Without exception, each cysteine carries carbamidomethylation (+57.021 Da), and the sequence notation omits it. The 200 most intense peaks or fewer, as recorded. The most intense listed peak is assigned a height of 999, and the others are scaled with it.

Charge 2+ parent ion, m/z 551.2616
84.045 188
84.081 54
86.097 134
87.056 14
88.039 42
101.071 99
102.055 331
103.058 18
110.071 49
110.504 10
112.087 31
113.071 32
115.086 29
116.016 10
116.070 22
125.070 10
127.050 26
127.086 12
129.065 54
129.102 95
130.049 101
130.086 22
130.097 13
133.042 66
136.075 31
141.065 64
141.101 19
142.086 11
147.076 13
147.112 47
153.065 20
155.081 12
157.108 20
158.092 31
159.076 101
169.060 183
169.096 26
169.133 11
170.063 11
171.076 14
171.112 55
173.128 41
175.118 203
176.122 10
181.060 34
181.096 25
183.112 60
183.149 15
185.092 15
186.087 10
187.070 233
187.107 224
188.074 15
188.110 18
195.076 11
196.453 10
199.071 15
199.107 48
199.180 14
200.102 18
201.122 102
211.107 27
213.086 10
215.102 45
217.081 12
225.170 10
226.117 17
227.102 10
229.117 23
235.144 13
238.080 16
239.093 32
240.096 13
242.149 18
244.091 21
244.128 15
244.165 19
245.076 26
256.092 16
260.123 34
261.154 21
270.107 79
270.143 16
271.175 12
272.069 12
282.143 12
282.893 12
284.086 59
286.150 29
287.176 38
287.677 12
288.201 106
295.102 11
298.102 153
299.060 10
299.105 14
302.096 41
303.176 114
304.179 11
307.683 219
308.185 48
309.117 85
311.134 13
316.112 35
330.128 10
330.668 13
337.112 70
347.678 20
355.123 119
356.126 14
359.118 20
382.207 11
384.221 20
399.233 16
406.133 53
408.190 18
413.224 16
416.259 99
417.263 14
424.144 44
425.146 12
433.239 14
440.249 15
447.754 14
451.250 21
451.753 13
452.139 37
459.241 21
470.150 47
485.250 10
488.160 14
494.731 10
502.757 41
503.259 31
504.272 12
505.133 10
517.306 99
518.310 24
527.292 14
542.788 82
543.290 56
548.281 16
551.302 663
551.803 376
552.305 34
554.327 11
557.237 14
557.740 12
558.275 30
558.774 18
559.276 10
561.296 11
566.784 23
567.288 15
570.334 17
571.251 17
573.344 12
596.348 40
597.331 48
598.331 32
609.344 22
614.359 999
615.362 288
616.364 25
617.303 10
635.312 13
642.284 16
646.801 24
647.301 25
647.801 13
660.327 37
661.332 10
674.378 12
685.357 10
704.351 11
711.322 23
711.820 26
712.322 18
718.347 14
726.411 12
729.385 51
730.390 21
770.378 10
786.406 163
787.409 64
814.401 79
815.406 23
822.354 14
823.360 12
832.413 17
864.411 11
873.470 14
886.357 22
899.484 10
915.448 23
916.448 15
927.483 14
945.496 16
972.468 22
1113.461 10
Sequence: EGEGDPTLQR (confidence 99%)
Mods: none | Elemental formula: C44H72N14O19 | Monoisotopic mass: 1100.5098 Da | Error: -1.1 ppm | Share of listed intensity explained: 51% | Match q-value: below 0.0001 | Neutral mass: 1100.509 Da | Residues whose order the peaks leave open: none
Fragment matches:
175.118  y(1)
303.176  y(2)
416.259  y(3)
517.306  y(4)
614.359  y(5)
307.683  y(5)^2
729.385  y(6)
786.406  y(7)
915.448  y(8)
972.468  y(9)
187.070  b(2)
316.112  b(3)
488.160  b(5)
157.108  y(1)-18
158.092  y(1)-17
286.150  y(2)-17
399.233  y(3)-17
596.348  y(5)-18
597.331  y(5)-17
169.060  b(2)-18
298.102  b(3)-18
355.123  b(4)-18
470.150  b(5)-18
102.055  a(1)
159.076  a(2)
171.112  internal PT-28
181.096  internal PT-18
185.092  internal DP-28
199.107  internal PT
213.086  internal DP
242.149  internal LQ
244.091  internal GEG
270.107  internal GDP
284.086  internal EGD-18
302.096  internal EGD
359.118  internal GEGD
440.249  internal PTLQ
84.045  E-18 immonium
86.097  L/I immonium
88.039  D immonium
101.071  Q immonium
112.087  R-17 immonium
103.058  a(1) M+1
170.063  b(2)-18 M+1
176.122  y(1) M+1
188.074  b(2) M+1
299.105  b(3)-18 M+1
304.179  y(2) M+1
308.185  y(5)^2 M+1
356.126  b(4)-18 M+1
417.263  y(3) M+1
518.310  y(4) M+1
598.331  y(5)-17 M+1
615.362  y(5) M+1
616.364  y(5) M+2
730.390  y(6) M+1
787.409  y(7) M+1
916.448  y(8) M+1

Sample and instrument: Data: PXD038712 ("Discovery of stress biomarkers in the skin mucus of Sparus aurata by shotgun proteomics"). Species sampled: Sparus aurata. Protein cleavage by trypsin. The data come from Q Exactive.